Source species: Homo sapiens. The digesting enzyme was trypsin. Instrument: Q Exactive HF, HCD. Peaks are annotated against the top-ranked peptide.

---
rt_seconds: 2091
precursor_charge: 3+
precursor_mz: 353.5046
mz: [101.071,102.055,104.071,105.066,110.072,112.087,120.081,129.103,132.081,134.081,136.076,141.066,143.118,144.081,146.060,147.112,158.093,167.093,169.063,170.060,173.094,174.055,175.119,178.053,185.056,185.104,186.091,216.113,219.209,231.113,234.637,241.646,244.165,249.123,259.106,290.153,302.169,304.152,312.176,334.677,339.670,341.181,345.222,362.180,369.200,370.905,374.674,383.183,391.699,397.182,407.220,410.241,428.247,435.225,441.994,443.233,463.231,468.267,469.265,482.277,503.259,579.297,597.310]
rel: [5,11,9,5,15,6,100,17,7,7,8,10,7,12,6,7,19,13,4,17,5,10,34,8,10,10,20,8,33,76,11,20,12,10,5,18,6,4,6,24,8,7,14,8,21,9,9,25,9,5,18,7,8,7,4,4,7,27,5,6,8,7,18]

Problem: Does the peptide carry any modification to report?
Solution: Yes. The peptide carries the following: carbamidomethylation on H7.

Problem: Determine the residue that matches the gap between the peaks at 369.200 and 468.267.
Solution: Subtraction gives 99.067, which matches the residue mass of valine (V) (99.068).

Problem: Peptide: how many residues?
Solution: Residue count: 8.

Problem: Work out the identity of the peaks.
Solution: y1 +R (175.12), y2 +H[Carbamidomethyl] (369.20), y2++ (185.10), y3 +V (468.27), y3++ (234.64), y4 +E (597.31), y5++ +A (334.68), y6++ +N (391.70), y1-NH3 (158.09), y4-H2O (579.30), y4-H2O++ (290.15), y6-NH3++ (383.18), b2-H2O (259.11), a1 (102.06), a2 (249.12), immonium H (110.07), immonium R-NH3 (112.09), immonium F (120.08)

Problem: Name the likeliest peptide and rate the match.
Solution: EFNAEVH[Carbamidomethyl]R
Probability correct: 0.90
Next best: none found

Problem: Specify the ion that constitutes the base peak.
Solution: m/z 120.081 is assigned as immonium F, that is, the immonium ion of phenylalanine.